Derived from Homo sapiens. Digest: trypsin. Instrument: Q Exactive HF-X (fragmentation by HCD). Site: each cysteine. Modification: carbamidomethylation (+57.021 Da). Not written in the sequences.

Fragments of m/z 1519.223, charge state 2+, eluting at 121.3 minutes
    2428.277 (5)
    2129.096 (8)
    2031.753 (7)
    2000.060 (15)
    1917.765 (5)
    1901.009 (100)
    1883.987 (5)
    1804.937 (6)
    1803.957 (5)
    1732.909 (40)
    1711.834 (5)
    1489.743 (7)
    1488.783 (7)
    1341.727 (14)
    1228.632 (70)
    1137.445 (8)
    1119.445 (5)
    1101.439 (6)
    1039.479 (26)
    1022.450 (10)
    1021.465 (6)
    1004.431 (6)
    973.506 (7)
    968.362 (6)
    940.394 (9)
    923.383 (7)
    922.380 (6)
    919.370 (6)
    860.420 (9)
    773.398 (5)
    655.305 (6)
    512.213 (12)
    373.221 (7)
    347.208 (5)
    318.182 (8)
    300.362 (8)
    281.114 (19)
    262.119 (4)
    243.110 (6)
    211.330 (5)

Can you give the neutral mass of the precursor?
3036.431 Da, i.e. (m/z − 1.00728) × 2.

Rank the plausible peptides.
NQGET(+79.97)PTTEVPAPFFLPASLSANNTPTR [95%]

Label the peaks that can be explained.
1901.009 y18, 1228.632 y12, 1732.909 y16, 1039.479 b10-98, 2000.060 y19, 1341.727 y13, 512.213 b5-98, 860.420 y8, 940.394 b9-98, 1137.445 b10, 2129.096 y20, 973.506 y9, 373.221 y3, 1488.783 y14, 243.110 b2, 1883.987 y18-17, 1119.445 b10-18, 1803.957 y17, 1711.834 b16-98, 2428.277 y23, 773.398 y7

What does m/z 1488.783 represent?
m/z 1488.783 is y14: the last 14 residues (FLPASLSANNTPTR), charge 1+.

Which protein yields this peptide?
Cell division cycle protein 23 homolog (CDC23, Q9UJX2), residues 558 to 585.

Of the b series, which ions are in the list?
b2 and b10.